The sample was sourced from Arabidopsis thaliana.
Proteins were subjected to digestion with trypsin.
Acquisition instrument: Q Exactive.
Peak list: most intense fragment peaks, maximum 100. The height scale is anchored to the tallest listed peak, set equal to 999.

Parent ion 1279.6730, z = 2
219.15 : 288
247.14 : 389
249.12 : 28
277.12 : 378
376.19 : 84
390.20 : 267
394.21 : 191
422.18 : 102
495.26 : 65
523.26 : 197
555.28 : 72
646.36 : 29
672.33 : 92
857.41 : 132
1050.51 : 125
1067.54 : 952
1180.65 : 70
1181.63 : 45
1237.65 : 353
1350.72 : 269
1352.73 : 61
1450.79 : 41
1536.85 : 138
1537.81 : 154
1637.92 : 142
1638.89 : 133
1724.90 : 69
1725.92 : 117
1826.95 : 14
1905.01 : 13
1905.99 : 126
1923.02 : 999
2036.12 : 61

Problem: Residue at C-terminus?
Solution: Arginine (R)

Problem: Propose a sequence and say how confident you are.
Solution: {"FVFELPTSTSVLGLPIGQHISC[Carbamidomethyl]R": "confident"}

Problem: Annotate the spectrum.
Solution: a2 219.15; b2 247.14; int. FE-28 249.12; int. FE 277.12; int. VFE 376.19; int. FEL 390.20; b3 394.21; y3 422.18; a4 495.26; b4 523.26; y5 672.33; y7 857.41; y9-17 1050.51; y9 1067.54; y11 1237.65; y12 1350.72; y14 1536.85; y16 1724.90; y18-18 1905.01; y18-17 1905.99; y18 1923.02